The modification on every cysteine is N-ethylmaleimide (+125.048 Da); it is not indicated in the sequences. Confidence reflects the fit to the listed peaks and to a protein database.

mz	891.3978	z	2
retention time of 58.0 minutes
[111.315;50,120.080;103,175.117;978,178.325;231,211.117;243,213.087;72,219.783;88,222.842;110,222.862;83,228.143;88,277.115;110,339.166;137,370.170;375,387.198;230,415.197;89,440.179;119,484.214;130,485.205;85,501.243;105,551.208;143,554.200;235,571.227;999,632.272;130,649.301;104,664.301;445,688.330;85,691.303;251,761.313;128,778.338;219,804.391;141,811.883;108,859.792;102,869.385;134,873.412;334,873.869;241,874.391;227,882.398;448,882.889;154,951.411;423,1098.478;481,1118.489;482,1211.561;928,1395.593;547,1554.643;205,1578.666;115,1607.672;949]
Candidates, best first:
* ARCDIFGTEYNPDR 0.99
Modifications: only the fixed ones | Elemental formula: C76H112N22O26S | Theoretical neutral mass: 1780.7839 Da | Precursor mass error: -1.6 ppm | Share of listed intensity explained: 72% | Backbone bonds with an ion: 8 of 13 | Protein: Small ribosomal subunit protein mS33 (FGENESH: predicted gene_7.183, A0A0K3CH63) | Protein positions: 74-87 | Organism: Rhodotorula toruloides | Precursor neutral mass: 1780.781 Da | Order not fixed by the main ion series: A1-R2, C3-D4, G7-E9, P12-D13
Fragment ions:
- b4, 571.227
- y1, 175.117
- b13, 1607.672
- y10, 1211.561
- b11, 1395.593
- b9, 1118.489
- y9, 1098.478
- prec-H2O++, 882.398
- y5, 664.301
- y8, 951.411
- y3-NH3, 370.170
- b2-NH3, 211.117
- b4-NH3, 554.200
- y3, 387.198
- y12, 1554.643
- prec-NH3++, 882.889
- y4-NH3, 484.214
- b10-H2O++, 632.272
- y4, 501.243
- Imm-F, 120.080
- b2, 228.143
- internal PD, 213.087

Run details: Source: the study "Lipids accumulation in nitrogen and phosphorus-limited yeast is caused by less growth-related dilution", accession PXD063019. Species in the dataset: Yarrowia lipolytica and Rhodotorula toruloides. Conditions of this sample: strain: IFO0880; material: cells; method: label-free data-dependent acquisition, Orbitrap Fusion Lumos. Proteins were subjected to digestion with trypsin. Fragment ions were generated by HCD.